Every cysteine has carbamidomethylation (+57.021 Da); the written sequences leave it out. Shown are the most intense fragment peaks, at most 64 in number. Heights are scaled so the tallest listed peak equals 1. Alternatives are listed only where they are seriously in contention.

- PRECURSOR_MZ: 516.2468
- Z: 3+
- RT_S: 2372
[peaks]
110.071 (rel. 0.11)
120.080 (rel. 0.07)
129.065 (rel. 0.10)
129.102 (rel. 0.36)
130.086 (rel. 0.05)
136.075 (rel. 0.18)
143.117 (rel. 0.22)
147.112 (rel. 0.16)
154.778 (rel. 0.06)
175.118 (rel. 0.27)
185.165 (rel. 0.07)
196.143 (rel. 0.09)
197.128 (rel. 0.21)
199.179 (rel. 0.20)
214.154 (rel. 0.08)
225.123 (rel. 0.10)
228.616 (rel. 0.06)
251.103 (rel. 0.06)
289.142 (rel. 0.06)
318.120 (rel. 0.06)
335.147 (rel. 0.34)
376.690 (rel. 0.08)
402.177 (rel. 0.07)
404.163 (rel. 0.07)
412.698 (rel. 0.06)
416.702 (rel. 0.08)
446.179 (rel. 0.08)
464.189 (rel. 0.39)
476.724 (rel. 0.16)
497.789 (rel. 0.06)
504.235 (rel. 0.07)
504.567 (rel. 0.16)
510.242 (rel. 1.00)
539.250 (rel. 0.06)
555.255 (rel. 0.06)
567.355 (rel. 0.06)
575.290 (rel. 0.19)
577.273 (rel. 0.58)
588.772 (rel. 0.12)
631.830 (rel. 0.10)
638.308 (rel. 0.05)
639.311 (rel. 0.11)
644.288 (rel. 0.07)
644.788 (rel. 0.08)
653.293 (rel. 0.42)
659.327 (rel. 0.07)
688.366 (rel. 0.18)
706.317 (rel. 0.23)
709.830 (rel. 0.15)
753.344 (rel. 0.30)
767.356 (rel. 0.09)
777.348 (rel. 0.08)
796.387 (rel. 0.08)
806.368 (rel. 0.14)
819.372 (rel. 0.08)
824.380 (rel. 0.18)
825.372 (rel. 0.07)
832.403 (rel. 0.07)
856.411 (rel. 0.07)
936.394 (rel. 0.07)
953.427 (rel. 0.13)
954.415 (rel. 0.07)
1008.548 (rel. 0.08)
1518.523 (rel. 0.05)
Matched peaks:
175.12,y1
214.15,a2
225.12,b2-NH3
289.14,y4²⁺
318.12,y2-NH3
335.15,y2
376.69,b6-H2O²⁺
412.70,b7-NH3²⁺
446.18,y3-H2O
464.19,y3
476.72,b8-H2O²⁺
510.24,parent-H2O³⁺
577.27,y4
588.77,y9²⁺
639.31,b5-NH3
644.29,y10-H2O²⁺
644.79,y10-H2O²⁺ 13C
653.29,y10²⁺
706.32,y5
709.83,y11²⁺
753.34,b6-NH3
777.35,y6
824.38,b7-NH3
953.43,b8-NH3
Best candidate: QLERENAELECR
Confidence in the match: 99%
Could also be: none close
Mods: only the fixed ones | Monoisotopic mass: 1545.7206 Da | Cleavages seen: 9 of 11 | Stretches of unproven order: R4-N6

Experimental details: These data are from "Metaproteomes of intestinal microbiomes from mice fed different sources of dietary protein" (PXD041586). Recorded for this sample: strain: C57BL/6J; material: feces; treatment: 20% casein protein diet. The protein sample was treated with trypsin for digestion. Instrument: Q Exactive HF; fragmentation: HCD.